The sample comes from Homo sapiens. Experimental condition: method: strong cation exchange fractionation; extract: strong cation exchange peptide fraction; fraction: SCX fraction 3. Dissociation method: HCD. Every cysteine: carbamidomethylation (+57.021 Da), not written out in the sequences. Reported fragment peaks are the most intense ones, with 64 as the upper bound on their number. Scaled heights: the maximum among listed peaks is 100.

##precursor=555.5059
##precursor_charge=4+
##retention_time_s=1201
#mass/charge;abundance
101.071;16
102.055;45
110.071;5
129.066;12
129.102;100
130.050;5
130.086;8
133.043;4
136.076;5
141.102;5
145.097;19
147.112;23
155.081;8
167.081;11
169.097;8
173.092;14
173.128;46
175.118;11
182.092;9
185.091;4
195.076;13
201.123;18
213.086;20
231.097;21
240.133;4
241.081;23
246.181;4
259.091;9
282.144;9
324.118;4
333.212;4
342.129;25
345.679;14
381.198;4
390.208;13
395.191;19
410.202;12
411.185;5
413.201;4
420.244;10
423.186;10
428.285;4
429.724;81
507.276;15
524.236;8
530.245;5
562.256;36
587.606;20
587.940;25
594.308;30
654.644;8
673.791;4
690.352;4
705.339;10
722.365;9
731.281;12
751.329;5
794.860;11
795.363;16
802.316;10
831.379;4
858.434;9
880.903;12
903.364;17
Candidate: EETVTAGGKEDEDPAKGDQSR (99%)
Molecular formula: C88H143N27O40
Share of listed intensity explained: 42%
Backbone bonds with an ion: 10 of 20
Protein: SWI/SNF complex subunit SMARCC1 (SMARCC1, Q92922)
Position in protein: 413-433
Observed mass: 2217.994 Da
Peak annotations: 101.071 -> imm Q | 102.055 -> a1 | 175.118 -> y1 | 231.097 -> a2 | 241.081 -> b2-H2O | 259.091 -> b2 | 342.129 -> b3-H2O | 345.679 -> y6++ | 381.198 -> y7++ | 390.208 -> y3 | 429.724 -> y8++ | 530.245 -> y15+++ | 562.256 -> y5 | 587.606 -> y17+++ | 587.940 -> y17+++ iso1 | 673.791 -> y12++ | 690.352 -> y6 | 794.860 -> y15++ | 795.363 -> y15++ iso1 | 858.434 -> y8 | 880.903 -> y17++